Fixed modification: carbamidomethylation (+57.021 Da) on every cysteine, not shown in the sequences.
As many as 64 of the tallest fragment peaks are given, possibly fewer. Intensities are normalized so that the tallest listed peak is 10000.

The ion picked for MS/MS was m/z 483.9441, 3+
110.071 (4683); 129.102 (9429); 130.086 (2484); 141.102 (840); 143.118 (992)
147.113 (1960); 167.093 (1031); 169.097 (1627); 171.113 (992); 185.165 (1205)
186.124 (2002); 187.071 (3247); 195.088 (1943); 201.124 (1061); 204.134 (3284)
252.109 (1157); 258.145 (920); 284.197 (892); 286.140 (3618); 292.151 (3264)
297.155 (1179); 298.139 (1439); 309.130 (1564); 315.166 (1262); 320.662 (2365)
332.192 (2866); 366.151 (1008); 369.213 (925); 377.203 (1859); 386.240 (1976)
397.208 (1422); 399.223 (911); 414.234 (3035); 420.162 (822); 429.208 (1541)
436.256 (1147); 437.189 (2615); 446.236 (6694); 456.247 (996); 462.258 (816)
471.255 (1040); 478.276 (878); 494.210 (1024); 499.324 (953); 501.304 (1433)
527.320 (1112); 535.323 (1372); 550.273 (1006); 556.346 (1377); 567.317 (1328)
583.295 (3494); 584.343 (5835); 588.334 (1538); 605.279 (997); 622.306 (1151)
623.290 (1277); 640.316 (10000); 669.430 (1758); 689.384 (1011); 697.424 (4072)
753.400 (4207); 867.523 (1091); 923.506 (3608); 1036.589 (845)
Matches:
1. KGEVIGLLGHNGAGK (99%)
Formula: C63H108N20O19
Mass error: +0.4 ppm
Matched intensity: 86%
Marked peaks: 110.07 Imm-H, 129.10 y1-H2O, 130.09 y1-NH3, 143.12 IG-CO internal, 147.11 y1, 167.09 GH-CO internal, 169.10 b2-NH3, 171.11 IG internal, 186.12 b2, 187.07 GE internal, 195.09 GH internal, 204.13 y2, 252.11 HN internal, 258.15 y3-NH3, 284.20 IGL internal, 286.14 GEV internal, 292.15 y6 2+, 297.16 b3-H2O, 298.14 b3-NH3, 309.13 GHN internal, 315.17 b3, 320.66 y7 2+, 332.19 y4, 366.15 GHNG internal, 377.20 y8 2+, 386.24 a4, 397.21 b4-NH3, 399.22 GEVI internal, 414.23 b4, 429.21 y5-NH3, 446.24 y5, 462.26 y10 2+, 499.32 a5, 527.32 b5, 556.35 a6, 567.32 b6-NH3, 583.30 y6, 584.34 b6, 588.33 b12 2+, 623.29 y7-NH3, 640.32 y7, 669.43 a7, 697.42 b7, 753.40 y8, 867.52 b9, 923.51 y10, 1036.59 y11

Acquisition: The sample: run type: standard. The spectra were recorded with HCD fragmentation. Material: synthetic peptides.